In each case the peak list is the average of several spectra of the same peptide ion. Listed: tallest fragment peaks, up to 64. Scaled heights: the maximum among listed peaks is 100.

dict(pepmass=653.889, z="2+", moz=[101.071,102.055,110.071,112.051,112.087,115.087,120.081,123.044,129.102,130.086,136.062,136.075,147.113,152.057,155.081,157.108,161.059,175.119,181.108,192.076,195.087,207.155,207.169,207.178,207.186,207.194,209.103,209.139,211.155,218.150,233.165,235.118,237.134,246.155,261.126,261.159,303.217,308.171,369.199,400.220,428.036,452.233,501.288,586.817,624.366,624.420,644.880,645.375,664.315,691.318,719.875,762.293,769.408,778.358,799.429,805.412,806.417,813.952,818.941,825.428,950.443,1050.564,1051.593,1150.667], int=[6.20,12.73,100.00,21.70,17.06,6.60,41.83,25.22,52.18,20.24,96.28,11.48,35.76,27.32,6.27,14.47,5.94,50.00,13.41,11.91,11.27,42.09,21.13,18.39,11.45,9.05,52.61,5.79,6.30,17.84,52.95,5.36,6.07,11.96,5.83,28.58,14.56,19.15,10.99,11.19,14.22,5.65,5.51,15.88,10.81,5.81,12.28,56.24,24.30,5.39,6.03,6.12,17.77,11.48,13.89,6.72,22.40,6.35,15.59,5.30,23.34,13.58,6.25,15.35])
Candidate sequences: {"RVIIAAHGNSLR": 0.90}
Intensity explained: 23%
Protein match: 2,3-bisphosphoglycerate-dependent phosphoglycerate mutase (gpmA, P62707)
Residues: 178-189
Order taken from the database: H7-L11
Peak identities:
  110.071 H immonium
  645.375 precursor-NH3++
  175.119 y1
  112.087 R-NH3 immonium
  1150.667 y11
  157.108 y1-H2O
  644.880 precursor-H2O++
  1051.593 y10
  624.420 b6
  501.288 b10-H2O++
  825.428 y8

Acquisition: The sample was prepared from Escherichia coli. Acquired with HCD fragmentation.